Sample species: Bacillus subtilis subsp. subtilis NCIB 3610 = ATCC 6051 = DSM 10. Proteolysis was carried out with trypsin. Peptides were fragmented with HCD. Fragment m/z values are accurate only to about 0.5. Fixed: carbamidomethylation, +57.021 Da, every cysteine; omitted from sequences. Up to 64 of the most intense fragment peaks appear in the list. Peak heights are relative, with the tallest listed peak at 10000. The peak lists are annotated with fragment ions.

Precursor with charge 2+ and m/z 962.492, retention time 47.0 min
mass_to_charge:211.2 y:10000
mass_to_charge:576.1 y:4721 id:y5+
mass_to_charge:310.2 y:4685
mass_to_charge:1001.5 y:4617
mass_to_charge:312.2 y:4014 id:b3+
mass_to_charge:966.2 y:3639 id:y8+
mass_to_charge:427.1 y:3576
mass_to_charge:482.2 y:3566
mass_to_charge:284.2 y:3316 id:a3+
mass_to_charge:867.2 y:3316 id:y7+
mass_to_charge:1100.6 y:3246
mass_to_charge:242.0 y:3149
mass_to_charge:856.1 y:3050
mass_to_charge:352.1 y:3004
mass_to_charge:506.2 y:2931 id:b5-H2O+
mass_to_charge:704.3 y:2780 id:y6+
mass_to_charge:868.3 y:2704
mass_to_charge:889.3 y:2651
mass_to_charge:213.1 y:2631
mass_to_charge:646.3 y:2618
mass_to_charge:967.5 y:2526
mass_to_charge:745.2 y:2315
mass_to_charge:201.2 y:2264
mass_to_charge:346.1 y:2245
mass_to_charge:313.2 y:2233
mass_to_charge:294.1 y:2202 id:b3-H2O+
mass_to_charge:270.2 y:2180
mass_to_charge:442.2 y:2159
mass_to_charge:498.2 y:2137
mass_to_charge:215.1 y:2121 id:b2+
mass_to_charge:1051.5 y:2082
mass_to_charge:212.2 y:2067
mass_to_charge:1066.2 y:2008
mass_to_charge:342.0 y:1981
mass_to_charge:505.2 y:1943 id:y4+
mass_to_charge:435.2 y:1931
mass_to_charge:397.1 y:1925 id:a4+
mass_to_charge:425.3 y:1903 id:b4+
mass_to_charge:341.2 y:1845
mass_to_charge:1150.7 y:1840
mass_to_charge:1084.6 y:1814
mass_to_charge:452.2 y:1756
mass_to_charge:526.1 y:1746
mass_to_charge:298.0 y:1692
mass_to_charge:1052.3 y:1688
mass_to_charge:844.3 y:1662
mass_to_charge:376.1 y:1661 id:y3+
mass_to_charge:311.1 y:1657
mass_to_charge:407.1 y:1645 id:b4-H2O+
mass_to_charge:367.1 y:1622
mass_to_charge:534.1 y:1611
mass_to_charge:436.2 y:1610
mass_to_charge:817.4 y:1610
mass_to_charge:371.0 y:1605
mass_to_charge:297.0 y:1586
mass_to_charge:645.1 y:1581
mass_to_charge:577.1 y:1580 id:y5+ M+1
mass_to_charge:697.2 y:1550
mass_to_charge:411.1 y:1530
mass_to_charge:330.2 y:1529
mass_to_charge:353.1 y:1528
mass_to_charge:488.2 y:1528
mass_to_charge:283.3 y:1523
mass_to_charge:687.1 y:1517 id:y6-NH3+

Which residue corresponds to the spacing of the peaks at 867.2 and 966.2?
Difference 99.0, in line with valine (V) (residue mass 99.1).

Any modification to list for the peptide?
None to report.

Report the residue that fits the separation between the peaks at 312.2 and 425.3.
The spacing comes out at 113.1. That corresponds to leucine or isoleucine (L/I), residue mass 113.1.

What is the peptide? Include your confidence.
ITPLVGDYVVYQAENDK (confident, 99%)